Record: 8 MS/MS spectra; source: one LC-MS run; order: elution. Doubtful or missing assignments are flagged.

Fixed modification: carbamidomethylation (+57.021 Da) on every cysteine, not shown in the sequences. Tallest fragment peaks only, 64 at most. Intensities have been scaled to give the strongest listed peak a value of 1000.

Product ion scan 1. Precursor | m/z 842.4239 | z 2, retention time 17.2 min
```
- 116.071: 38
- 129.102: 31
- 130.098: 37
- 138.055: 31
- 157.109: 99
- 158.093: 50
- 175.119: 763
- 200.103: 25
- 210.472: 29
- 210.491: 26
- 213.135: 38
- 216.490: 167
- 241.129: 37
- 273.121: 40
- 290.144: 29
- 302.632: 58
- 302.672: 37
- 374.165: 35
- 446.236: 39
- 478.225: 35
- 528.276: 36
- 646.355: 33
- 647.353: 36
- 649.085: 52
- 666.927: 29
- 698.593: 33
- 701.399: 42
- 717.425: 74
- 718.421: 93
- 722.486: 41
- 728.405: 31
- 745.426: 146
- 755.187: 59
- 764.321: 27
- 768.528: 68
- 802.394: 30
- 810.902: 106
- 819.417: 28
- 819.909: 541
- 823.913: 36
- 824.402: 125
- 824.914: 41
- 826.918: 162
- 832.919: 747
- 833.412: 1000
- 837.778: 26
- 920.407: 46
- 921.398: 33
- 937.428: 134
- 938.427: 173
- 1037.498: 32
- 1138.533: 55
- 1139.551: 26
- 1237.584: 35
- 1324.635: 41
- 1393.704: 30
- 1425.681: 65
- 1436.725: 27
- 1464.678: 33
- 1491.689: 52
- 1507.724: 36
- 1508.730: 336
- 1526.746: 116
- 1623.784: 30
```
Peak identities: y1 +R at 175.119, y2 +D at 290.144, y4 +ST at 478.225, y9 at 937.428, b4 at 446.236, b6 +VT at 646.355, b7 +V at 745.426, b15 at 1507.724, y1-H2O at 157.109, y1-NH3 at 158.093, y2-NH3 at 273.121, y3-NH3 at 374.165, y9-NH3 at 920.407, y15-NH3 at 1508.730, b2-NH3 at 241.129, b5-NH3 at 528.276, b7-NH3 at 728.405, a7 at 717.425, precursor-NH3++ at 832.919, b6 iso1 at 647.353, y9 iso1 at 938.427
Ranking: {"RTTSVTVPSSTSSTDR picked at isotope +2": "90%"}

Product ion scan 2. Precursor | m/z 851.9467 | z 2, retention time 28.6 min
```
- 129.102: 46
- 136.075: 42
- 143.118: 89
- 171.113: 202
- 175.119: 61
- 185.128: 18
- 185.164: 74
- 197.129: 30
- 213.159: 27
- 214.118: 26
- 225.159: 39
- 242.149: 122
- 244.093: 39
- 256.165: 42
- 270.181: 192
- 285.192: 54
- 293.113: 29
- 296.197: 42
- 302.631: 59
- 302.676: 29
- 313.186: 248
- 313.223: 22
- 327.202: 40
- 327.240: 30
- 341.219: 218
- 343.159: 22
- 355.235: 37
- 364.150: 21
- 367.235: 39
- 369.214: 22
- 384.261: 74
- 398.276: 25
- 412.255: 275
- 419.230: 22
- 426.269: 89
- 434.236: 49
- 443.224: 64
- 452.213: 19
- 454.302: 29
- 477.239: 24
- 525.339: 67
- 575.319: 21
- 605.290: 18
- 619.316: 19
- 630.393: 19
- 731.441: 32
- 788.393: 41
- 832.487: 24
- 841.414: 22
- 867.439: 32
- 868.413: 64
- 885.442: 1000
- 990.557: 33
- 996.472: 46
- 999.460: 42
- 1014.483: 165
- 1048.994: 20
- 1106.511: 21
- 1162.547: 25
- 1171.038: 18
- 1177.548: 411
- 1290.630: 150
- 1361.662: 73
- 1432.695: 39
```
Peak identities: y1 +R at 175.119, y4 +ATS at 434.236, y7 +PQE at 788.393, y8 +P at 885.442, y8++ at 443.224, y9 +E at 1014.483, y10 +Y at 1177.548, y11 +I at 1290.630, y12 +A at 1361.662, y13 +A at 1432.695, b2 +AV at 171.113, b3 +V at 270.181, b4 +A at 341.219, b5 +A at 412.255, b6 +I at 525.339, y8-H2O at 867.439, y8-NH3 at 868.413, y9-H2O at 996.472, a2 at 143.118, a4 at 313.223, a5 at 384.261, int(AI) at 185.128, int(VAA) at 242.149, int(AAI) at 256.165, int(YE) at 293.113, int(VAAI) at 355.235, int(AAIY) at 419.230, int(EPPQ) at 452.213, Y immonium at 136.075
Ranking: {"AVVAAIYEPPQEATSR picked at isotope +1": "99%"}

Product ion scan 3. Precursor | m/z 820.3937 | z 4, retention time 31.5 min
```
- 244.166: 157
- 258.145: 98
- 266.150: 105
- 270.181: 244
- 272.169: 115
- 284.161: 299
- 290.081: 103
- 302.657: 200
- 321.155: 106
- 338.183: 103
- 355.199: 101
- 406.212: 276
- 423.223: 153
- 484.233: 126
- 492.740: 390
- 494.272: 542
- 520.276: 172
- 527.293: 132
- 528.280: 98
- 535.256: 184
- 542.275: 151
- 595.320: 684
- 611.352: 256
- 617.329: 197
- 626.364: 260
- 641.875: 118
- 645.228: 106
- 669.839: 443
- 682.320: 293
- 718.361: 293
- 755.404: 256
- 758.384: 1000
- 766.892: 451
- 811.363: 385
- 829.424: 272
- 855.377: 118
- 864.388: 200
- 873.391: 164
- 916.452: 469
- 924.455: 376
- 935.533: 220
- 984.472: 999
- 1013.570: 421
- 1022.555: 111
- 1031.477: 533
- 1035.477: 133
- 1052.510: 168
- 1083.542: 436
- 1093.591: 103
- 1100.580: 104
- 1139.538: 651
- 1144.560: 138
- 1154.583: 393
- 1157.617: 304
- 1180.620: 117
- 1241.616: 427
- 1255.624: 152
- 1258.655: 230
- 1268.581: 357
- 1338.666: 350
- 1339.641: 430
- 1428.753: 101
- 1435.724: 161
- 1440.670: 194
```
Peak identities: y2 +YR at 338.183, y4 +GV at 494.272, y5 +T at 595.320, y6 +Y at 758.384, y7 +A at 829.424, y8 +S at 916.452, y9 +D at 1031.477, y10 +I at 1144.560, y11 +P at 1241.616, y12 +P at 1338.666, y12++ at 669.839, y13 +P at 1435.724, y13++ at 718.361, y14++ +P at 766.892, b4 at 527.293, b5 +V at 626.364, b6 +E at 755.404, b8 +ND at 984.472, b8++ at 492.740, b9 +V at 1083.542, b9++ at 542.275, b10 +A at 1154.583, b11 +T at 1255.624, b15++ at 873.391, y2-NH3 at 321.155, y7-H2O++ at 406.212, b8-NH3++ at 484.233, b15-H2O++ at 864.388, int(TGV) at 258.145, int(CE) at 290.081, int(PPID) at 423.223, int(PPPID) at 520.276, int(PPPPID) at 617.329
Ranking: {"IRQEVENDVATCENSPPPPIDSAYTGVYR picked at isotope +1": "99%"}

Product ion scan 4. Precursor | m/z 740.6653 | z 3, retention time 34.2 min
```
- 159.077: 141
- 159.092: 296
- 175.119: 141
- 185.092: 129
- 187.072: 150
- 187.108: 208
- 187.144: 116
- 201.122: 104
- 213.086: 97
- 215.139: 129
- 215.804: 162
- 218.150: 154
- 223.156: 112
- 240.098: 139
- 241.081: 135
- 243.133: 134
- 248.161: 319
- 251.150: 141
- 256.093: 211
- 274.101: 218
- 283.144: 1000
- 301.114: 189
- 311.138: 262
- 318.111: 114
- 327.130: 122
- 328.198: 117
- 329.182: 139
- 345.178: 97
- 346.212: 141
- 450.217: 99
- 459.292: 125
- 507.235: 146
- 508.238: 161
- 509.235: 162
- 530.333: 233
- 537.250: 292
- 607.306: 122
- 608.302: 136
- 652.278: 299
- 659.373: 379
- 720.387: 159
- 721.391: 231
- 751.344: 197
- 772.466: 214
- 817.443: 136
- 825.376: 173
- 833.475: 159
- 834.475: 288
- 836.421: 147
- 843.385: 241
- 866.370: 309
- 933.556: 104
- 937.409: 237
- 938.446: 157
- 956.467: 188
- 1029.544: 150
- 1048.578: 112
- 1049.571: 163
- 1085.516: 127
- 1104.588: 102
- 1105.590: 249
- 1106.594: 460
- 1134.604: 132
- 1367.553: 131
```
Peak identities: y2 +TK at 248.161, y4 +SD at 450.217, y5 +S at 537.250, y6 +D at 652.278, y7 +V at 751.344, y8 +D at 866.370, y9 +A at 937.409, y12 +EDW at 1367.553, b2 +YF at 311.138, y3-H2O at 345.178, a2 at 283.144, int(ADN) at 301.114, W immonium at 159.092
Ranking: {"YFADNLKEDWADVDSSDTK picked at isotope +1": "98%"}

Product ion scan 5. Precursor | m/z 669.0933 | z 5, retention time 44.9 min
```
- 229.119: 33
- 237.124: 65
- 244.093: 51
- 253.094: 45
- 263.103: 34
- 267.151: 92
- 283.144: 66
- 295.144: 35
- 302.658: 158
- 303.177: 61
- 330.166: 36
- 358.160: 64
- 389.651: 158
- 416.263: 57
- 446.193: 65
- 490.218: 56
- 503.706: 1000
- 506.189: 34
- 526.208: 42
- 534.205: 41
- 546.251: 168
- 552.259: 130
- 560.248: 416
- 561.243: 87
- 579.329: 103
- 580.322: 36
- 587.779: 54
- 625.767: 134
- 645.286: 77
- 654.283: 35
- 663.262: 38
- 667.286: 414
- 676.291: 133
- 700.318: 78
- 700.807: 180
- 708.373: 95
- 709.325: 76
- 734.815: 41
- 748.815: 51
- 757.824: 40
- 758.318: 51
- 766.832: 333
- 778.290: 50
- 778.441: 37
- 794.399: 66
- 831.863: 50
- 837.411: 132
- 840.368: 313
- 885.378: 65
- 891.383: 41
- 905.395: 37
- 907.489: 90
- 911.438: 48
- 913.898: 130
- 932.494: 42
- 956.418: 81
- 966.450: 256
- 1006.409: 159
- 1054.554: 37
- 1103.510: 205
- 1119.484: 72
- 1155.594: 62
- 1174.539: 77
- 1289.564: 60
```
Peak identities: y2 +QR at 303.177, y3 +L at 416.263, y4 +Y at 579.329, y5 +E at 708.373, y6 +E at 837.411, y7 +E at 966.450, y8 +H at 1103.510, y8++ at 552.259, y9 +A at 1174.539, y9++ at 587.779, y10 +D at 1289.564, y10++ at 645.286, y11++ +Q at 709.325, y12++ +D at 766.832, y13++ +F at 840.368, y14++ +F at 913.898, b2 +HD at 253.094, b4 +CL at 526.208, b5 +H at 663.262, b6 +D at 778.290, b6++ at 389.651, b7 +L at 891.383, b7++ at 446.193, b8 +D at 1006.409, b8++ at 503.706, b9 +I at 1119.484, b9++ at 560.248, b10++ +M at 625.767, b11++ +T at 676.291, b12++ +Y at 757.824, y11-H2O++ at 700.318, y11-NH3++ at 700.807, y12-NH3++ at 758.318, y13-NH3++ at 831.863, y14-NH3++ at 905.395, b11-H2O++ at 667.286, b12-H2O++ at 748.815, int(DL) at 229.119, int(DQ) at 244.093, int(FD) at 263.103, int(FF-CO) at 267.151, int(FF) at 295.144, int(FDQD) at 506.189
Ranking: {"HDCLHDLDIMTYFFDQDAHEEEYLQR picked at isotope +1": "99%"}

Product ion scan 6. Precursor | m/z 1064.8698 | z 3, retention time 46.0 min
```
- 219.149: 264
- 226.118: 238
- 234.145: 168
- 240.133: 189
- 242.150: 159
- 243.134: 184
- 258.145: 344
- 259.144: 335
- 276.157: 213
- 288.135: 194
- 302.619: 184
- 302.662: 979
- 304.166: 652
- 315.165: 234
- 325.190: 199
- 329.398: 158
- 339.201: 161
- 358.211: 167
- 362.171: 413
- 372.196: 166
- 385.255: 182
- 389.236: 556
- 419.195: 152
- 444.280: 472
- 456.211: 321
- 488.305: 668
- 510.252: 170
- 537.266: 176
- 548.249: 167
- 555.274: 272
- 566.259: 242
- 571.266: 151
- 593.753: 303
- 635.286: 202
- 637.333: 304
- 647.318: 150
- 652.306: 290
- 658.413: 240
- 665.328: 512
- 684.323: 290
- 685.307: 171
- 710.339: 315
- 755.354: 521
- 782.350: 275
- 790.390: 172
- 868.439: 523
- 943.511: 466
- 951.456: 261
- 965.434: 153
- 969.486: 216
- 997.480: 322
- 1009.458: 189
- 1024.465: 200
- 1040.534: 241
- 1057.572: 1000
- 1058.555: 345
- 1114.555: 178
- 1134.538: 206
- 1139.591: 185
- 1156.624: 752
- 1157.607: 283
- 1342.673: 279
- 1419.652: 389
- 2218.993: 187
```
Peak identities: y2 +EK at 276.157, y3 +L at 389.236, y4 +V at 488.305, y6 +GI at 658.413, y9 +GNN at 943.511, y10 +N at 1057.572, y11 +V at 1156.624, b3 +GFV at 304.166, b5 +FD at 566.259, b6 +V at 665.328, b13 at 1419.652, b13++ at 710.339, y2-H2O at 258.145, y10-NH3 at 1040.534, y11-NH3 at 1139.591, b5-H2O at 548.249, b6-H2O at 647.318, a6 at 637.333, int(VFD) at 362.171, int(PDDKV) at 555.274
Ranking: {"GFVFDVPDDKVEAIESTWVNGNNGIVLEK picked at isotope +1": "90%"}

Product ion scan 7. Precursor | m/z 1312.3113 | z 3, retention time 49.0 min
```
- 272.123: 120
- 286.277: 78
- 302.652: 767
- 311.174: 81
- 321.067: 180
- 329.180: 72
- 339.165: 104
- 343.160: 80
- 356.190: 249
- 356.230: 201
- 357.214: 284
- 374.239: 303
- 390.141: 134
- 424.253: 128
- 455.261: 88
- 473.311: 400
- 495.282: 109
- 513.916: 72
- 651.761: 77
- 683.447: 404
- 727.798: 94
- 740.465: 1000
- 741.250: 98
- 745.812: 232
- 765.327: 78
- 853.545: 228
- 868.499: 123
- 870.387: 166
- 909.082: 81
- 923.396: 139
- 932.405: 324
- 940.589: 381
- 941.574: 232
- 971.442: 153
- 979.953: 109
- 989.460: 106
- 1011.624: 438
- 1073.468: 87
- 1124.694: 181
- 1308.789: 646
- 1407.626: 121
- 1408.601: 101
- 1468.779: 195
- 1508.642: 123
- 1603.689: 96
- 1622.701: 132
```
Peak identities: y3 +QVK at 374.239, y4 +V at 473.311, y6 +PI at 683.447, y7 +G at 740.465, y8 +L at 853.545, y9 +S at 940.589, y10 +A at 1011.624, y11 +L at 1124.694, y13 +PS at 1308.789, b9 at 870.387, b10 +T at 971.442, b14 at 1508.642, b17++ +INQ at 932.405, y3-H2O at 356.230, y3-NH3 at 357.214, b3-H2O at 272.123, b4-H2O at 343.160, b14-H2O++ at 745.812, b15-H2O at 1603.689, b17-H2O++ at 923.396, b18-H2O++ at 979.953, int(TIN-H2O) at 311.174, int(CC) at 321.067, int(TIN) at 329.180, int(INQ) at 356.190, int(TQC) at 390.141, int(NQLV) at 455.261
Ranking: {"STTASGEVHTFCETINQLVTQCCPSLASLGPIVQVK picked at isotope +2": "80%"}

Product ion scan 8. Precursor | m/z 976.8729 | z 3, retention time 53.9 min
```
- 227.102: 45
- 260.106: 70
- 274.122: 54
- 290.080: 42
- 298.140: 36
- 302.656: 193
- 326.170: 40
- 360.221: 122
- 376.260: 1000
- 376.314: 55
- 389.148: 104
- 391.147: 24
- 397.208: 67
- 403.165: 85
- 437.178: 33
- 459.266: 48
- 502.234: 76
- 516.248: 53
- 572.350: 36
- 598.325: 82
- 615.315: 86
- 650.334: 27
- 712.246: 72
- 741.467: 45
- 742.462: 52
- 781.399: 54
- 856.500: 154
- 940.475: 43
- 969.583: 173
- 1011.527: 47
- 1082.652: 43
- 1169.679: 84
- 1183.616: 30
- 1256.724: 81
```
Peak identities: y4 at 459.266, y5 +L at 572.350, y7 +GL at 742.462, y8 +N at 856.500, y9 +I at 969.583, y10 +L at 1082.652, y11 +S at 1169.679, y12 +S at 1256.724, b2 +VC at 260.106, b3 +E at 389.148, b4 +I at 502.234, b5 +L at 615.315, b8 +PEV at 940.475, b9 +A at 1011.527, int(PEV) at 326.170, int(PEVA) at 397.208, int(CEI) at 403.165, int(CEIL) at 516.248
Ranking: {"VCEILPEVALAAEYLSSLINGLLNGLR picked at isotope +1": "99%"}

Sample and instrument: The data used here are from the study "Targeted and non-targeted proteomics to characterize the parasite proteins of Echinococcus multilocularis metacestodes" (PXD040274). The sample was taken from Echinococcus multilocularis. Recorded for this sample: material: metacestode vesicle tissue; method: nanoLC C18, Q Exactive, data-dependent label-free. Peptides were generated by digestion with trypsin. Fragmentation by HCD.